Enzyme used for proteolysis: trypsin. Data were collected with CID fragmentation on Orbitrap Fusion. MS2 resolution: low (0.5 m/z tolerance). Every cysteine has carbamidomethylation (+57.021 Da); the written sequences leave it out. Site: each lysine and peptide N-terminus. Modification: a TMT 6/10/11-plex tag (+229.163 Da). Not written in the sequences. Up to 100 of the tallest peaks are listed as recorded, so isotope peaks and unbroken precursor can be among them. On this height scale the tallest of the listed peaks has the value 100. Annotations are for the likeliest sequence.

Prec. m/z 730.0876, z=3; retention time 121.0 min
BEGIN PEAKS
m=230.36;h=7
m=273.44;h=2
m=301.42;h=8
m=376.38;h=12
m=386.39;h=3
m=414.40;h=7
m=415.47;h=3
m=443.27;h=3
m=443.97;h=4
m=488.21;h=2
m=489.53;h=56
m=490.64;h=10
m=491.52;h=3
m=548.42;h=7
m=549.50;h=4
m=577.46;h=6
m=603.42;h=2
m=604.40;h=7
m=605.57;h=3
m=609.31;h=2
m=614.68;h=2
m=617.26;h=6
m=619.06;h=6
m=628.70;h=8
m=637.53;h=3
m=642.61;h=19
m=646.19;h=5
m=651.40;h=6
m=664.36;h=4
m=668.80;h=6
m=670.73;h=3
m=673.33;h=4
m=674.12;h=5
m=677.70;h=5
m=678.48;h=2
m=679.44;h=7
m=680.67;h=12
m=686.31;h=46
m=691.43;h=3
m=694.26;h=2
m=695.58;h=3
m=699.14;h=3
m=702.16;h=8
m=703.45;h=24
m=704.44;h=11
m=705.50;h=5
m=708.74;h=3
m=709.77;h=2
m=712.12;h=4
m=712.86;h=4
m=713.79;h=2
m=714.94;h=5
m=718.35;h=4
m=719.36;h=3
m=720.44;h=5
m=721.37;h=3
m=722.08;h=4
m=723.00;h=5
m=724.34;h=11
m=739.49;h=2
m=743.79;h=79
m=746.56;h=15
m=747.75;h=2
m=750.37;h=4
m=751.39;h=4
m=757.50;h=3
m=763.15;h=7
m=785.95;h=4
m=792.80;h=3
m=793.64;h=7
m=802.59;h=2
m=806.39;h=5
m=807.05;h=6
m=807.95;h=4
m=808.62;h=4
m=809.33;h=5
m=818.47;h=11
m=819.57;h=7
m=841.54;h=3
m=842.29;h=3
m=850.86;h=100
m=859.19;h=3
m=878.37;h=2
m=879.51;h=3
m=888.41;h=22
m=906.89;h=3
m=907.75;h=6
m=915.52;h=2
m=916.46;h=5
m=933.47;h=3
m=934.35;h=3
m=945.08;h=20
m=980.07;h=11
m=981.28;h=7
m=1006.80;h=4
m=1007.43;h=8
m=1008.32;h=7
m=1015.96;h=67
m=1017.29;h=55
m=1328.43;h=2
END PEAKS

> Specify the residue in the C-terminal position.
The residue is lysine (K).

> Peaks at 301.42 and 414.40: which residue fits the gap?
The spacing of 112.98 matches leucine or isoleucine (L/I), whose residue mass is 113.08.

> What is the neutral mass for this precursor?
The m/z less the proton mass (1.00728), all multiplied by 3, is 2187.241 Da.

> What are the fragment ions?
376.38: y1, 489.53: y2, 604.40: y3, 703.45: y4, 818.47: y5, 933.47: y6, 763.15: y9(2+), 888.41: y11(2+), 301.42: b1, 414.40: b2, 577.46: b3, 664.36: b4, 628.70: b7(2+), 686.31: b8(2+), 743.79: b9(2+), 850.86: b11(2+), 386.39: a2, 724.34: parent-H2O(3+), 490.64: y2 M+1, 605.57: y3 M+1, 704.44: y4 M+1, 819.57: y5 M+1

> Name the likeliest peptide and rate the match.
AIYSSFKDDVDLK
Confidence in the match: 99%

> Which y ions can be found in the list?
y1, y2, y3, y4, y5, y6, y9 and y11.

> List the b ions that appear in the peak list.
b1, b2, b3, b4, b7, b8, b9 and b11.